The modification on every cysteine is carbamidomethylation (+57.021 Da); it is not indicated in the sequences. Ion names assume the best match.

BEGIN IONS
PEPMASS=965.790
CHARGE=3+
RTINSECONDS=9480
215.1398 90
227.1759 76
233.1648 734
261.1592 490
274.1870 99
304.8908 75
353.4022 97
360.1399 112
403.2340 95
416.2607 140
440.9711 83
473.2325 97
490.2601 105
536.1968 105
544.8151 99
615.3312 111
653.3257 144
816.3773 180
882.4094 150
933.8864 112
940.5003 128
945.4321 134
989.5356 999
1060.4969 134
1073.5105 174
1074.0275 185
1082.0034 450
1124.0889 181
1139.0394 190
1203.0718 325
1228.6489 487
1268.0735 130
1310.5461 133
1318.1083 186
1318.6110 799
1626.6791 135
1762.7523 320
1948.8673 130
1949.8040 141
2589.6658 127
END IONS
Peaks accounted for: 215.1398 (internal LT) | 233.1648 (a2) | 261.1592 (b2) | 274.1870 (y2) | 360.1399 (internal TEE) | 403.2340 (y3) | 473.2325 (b4-H2O) | 490.2601 (y4) | 653.3257 (y5) | 816.3773 (y6) | 945.4321 (y7) | 1082.0034 (y18²⁺) | 1203.0718 (y20²⁺) | 1310.5461 (y10) | 1318.1083 (y22²⁺) | 1762.7523 (y14) | 1948.8673 (y16)
Top hit: FLTEELTLSVHDLSSYDEYYSEVR (confidence 99%)
PTMs: none; Chemical formula: C130H191N29O46; Source protein: Probable V-type proton ATPase subunit H 2 (vha-15, Q22494); Location: 324-347; Protein's organism: Caenorhabditis elegans

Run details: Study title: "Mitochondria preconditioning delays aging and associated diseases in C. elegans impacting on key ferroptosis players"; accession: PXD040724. Material from Caenorhabditis elegans was analysed. Sample details: material: whole worms; extract: tryptic digest of worm lysate. Protease for the digest: trypsin. Acquired on Q Exactive.